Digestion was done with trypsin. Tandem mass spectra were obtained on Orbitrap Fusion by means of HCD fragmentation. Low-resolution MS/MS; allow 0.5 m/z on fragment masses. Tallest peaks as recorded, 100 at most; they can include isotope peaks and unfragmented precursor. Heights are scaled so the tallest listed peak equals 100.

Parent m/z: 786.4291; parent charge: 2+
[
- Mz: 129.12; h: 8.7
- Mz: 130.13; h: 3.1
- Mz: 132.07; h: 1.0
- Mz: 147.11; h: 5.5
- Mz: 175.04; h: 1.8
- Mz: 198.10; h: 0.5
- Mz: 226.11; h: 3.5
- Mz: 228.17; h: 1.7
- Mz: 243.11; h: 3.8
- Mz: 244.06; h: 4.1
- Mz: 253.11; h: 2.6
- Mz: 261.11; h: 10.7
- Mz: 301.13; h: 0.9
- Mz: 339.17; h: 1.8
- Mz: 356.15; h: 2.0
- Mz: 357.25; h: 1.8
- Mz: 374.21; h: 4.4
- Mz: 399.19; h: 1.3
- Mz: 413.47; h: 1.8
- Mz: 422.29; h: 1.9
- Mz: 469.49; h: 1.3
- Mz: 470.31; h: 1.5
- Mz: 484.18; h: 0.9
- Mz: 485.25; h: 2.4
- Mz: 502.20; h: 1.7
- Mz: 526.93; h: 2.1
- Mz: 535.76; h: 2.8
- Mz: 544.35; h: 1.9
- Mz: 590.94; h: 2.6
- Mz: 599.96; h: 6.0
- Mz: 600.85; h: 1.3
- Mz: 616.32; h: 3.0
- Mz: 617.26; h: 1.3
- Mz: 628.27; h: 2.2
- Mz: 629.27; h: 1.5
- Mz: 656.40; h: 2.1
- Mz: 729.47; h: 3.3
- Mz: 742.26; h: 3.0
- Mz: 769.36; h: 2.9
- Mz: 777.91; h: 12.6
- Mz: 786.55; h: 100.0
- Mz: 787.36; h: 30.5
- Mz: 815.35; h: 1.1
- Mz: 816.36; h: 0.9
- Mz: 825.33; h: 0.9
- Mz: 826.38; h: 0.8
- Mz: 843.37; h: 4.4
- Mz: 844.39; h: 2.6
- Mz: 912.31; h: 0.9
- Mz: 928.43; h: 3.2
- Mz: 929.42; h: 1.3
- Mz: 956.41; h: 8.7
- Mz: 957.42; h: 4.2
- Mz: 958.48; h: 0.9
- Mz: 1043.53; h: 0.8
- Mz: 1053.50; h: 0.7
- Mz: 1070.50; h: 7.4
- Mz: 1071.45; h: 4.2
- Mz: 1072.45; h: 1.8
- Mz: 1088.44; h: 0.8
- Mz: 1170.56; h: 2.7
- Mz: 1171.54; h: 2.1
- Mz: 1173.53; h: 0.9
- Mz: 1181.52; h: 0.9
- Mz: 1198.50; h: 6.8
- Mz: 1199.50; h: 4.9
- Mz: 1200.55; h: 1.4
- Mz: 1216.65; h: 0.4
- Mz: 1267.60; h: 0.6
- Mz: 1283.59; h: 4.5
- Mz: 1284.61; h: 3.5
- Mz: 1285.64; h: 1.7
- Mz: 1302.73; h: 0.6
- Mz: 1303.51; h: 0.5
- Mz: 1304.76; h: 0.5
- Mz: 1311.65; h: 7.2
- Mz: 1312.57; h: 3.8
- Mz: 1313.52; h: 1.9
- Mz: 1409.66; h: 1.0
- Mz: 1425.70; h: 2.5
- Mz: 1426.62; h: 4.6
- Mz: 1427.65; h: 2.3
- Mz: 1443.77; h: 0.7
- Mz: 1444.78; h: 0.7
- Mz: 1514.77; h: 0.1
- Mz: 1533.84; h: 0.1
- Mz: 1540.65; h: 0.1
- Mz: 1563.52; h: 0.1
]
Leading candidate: LRETQNTLNQLNK - 0.99
Explained intensity: 40%; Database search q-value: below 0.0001; Residues the ladder does not order: L1-R2, T4-Q5
Fragment assignments:
y1-H2O	129.12
y1	147.11
y2-H2O	243.11
y2-NH3	244.06
b2-NH3	253.11
y2	261.11
y3-H2O	356.15
y3	374.21
b3	399.19
b7++	422.29
y4-H2O	484.18
y4-NH3	485.25
y4	502.20
b9++	535.76
b10++	599.96
y5	616.32
y5 13C	617.26
b5	628.27
b11++	656.40
y6	729.47
b6	742.26
a7	815.35
b7-H2O	825.33
b7	843.37
b7 13C	844.39
a8	928.43
b8	956.41
b8 13C	957.42
b9-NH3	1053.50
b9	1070.50
b9 13C	1071.45
a10	1170.56
y10	1173.53
b10-NH3	1181.52
b10	1198.50
b10 13C	1199.50
y11	1302.73
b11	1311.65
b11 13C	1312.57
b12	1425.70